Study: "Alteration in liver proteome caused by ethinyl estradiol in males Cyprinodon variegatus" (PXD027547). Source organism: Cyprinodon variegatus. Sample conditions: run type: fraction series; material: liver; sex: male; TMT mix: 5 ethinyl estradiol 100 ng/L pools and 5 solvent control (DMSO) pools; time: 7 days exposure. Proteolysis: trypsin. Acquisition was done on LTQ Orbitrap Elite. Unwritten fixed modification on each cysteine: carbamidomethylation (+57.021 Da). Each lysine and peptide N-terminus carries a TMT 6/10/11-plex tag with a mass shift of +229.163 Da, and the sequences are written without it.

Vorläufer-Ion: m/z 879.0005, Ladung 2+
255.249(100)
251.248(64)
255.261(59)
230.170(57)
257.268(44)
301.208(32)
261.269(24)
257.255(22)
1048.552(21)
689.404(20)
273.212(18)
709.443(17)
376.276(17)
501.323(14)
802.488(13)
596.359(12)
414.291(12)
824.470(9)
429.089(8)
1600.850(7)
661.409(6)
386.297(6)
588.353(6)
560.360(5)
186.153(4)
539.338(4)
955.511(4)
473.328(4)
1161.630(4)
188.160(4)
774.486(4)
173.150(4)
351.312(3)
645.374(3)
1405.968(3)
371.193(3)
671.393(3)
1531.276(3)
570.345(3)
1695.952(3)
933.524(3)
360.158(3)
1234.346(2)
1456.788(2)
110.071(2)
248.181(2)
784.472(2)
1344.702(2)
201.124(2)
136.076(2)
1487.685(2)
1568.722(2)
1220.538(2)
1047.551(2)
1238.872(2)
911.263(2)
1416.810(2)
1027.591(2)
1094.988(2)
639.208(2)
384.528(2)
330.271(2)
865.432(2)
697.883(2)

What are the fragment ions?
[(376.276, "y1 +K"), (539.338, "y2 +Y"), (596.359, "y3 +G"), (709.443, "y4 +L"), (824.470, "y5 +D"), (955.511, "y6 +M"), (1456.788, "y11"), (301.208, "b1 +A"), (414.291, "b2 +L"), (501.323, "b3 +S"), (588.353, "b4 +S"), (689.404, "b5 +T"), (802.488, "b6 +L"), (933.524, "b7 +M"), (1048.552, "b8 +D"), (1161.630, "b9 +L"), (570.345, "b4-H2O"), (671.393, "b5-H2O"), (784.472, "b6-H2O"), (273.212, "a1"), (386.297, "a2"), (473.328, "a3"), (560.360, "a4"), (661.409, "a5"), (774.486, "a6"), (360.158, "internal LMD"), (136.076, "Imm-Y"), (230.170, "intact tag")]

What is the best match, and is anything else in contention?
ALSSTLMDLGYK
Confidence: confident

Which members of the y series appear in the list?
y1, y2, y3, y4, y5, y6 and y11.

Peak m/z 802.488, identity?
Peak m/z 802.488 -> b6: the first 6 residues (ALSSTL), charge 1+.

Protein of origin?
Serine hydroxymethyltransferase (A0A3Q2EBC7), residues 335 to 346.

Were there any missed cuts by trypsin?
There are none.